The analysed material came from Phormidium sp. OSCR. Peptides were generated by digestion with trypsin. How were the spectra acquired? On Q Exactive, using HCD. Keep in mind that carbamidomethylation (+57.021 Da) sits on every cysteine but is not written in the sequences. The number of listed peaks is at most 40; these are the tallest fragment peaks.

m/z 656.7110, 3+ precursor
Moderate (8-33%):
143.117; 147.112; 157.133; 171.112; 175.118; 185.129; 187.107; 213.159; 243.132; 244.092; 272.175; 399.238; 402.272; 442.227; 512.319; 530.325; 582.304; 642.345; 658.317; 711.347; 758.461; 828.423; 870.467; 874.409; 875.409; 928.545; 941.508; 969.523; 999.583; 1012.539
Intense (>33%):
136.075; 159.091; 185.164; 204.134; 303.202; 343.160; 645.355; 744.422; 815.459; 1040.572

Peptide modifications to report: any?
The answer is no.

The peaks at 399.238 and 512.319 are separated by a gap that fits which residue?
The spacing comes out at 113.081. That corresponds to leucine or isoleucine (L/I), residue mass 113.084.

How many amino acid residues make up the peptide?
18 residues.

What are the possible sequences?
{"VLWLDKDVAIAVDQVVGK": "99%"}

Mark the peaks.
int. VA-CO at 143.12, y1 at 147.11, int. AI-CO at 157.13, imm(W) at 159.09, int. VA at 171.11, int. AI at 185.13, a2 at 185.16, y2-NH3 at 187.11, y2 at 204.13, b2 at 213.16, int. DQ at 244.09, y3 at 303.20, int. VDQ at 343.16, b3 at 399.24, y4 at 402.27, int. VDQV at 442.23, b4 at 512.32, y5 at 530.33, y6 at 645.36, y7 at 744.42, y8 at 815.46, b7 at 870.47, y9 at 928.55, y10 at 999.58, b9 at 1040.57

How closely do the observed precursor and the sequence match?
Compared with the calculated m/z (656.7103), the error amounts to +1.0 ppm.

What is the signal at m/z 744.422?
The ion at m/z 744.422 is y7, corresponding to the last 7 residues (VDQVVGK), charge 1+.

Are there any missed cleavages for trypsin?
missed=1; after K6.